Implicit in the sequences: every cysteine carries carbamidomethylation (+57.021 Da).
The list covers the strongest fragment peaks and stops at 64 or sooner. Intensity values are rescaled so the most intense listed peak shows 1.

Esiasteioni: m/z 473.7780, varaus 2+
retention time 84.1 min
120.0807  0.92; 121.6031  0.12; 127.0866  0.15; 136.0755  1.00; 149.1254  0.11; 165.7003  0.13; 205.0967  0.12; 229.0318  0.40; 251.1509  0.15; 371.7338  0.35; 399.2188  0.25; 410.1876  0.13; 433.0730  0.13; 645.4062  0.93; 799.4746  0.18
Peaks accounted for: y5 645.4062; y6(2+) 371.7338; y7 799.4746; b2 205.0967; F immonium 120.0807
Call: FGPPFLIR - fairly confident
Modified residues: none | Chemical formula: C48H71N11O9 | Explained intensity: 49% | Cleavages seen: 3 of 7 | Source protein: Ubiquitin carboxyl-terminal hydrolase 43 (USP43, Q70EL4) | Neutral mass: 945.541 Da | Order taken from the database: P4-R8

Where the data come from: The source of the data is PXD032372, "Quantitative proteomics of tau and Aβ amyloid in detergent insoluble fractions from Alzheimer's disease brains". The sample was sourced from Homo sapiens. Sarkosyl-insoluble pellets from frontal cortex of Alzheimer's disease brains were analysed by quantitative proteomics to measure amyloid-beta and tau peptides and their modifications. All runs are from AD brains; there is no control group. The sample: material: frontal cortex; clinical group: Alzheimer's disease. The digest was prepared with trypsin. Instrument: Orbitrap Eclipse; fragmentation: HCD.